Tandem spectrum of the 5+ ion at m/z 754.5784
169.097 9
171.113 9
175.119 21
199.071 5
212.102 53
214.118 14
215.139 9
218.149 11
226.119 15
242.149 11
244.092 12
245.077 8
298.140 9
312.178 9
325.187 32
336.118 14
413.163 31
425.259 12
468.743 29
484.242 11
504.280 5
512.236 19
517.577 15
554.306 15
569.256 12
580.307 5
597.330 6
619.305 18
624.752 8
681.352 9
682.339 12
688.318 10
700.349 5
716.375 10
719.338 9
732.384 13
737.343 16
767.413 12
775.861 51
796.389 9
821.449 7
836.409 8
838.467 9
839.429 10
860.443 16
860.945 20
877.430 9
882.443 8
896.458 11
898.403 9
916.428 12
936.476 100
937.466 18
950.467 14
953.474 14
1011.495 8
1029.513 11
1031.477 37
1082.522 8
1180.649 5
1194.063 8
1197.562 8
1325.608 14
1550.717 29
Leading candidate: ELDTQLSELLAGLPNLPAEDVPQGADEADNVELHR
Est. probability: 0.90
PTMs: none; Error: +1.8 ppm; Bond coverage: 15 of 34; Source protein: Serine--tRNA ligase (serS, Q5LR07); Protein positions: 93-127
Fragment annotation:
  775.861 y14++
  1031.477 y19++
  325.187 int. LPN
  413.163 int. PAED
  1550.717 y14
  175.119 y1
  512.236 int. PAEDV
  554.306 y4
  517.577 y14+++
  1325.608 y12
  953.474 y8
  569.256 b5-H2O
  425.259 y3
  767.413 y6
  244.092 int. GAD
  916.428 b8
  682.339 b6-H2O
  242.149 int. LAG
  1029.513 b9
  215.139 a2
  312.178 y2
  898.403 b8-H2O
  298.140 int. PAE
  1082.522 y9
  1011.495 b9-H2O
  1197.562 y10
  882.443 y7
  700.349 b6

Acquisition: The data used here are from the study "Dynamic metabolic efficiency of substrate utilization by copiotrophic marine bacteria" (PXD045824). The study covers Alteromonas macleodii and Ruegeria pomeroyi DSS-3. Experimental condition: strain: DSS-3; material: cells; medium: acetate. Enzymatic digestion was performed using trypsin. Spectrometer: Orbitrap Fusion.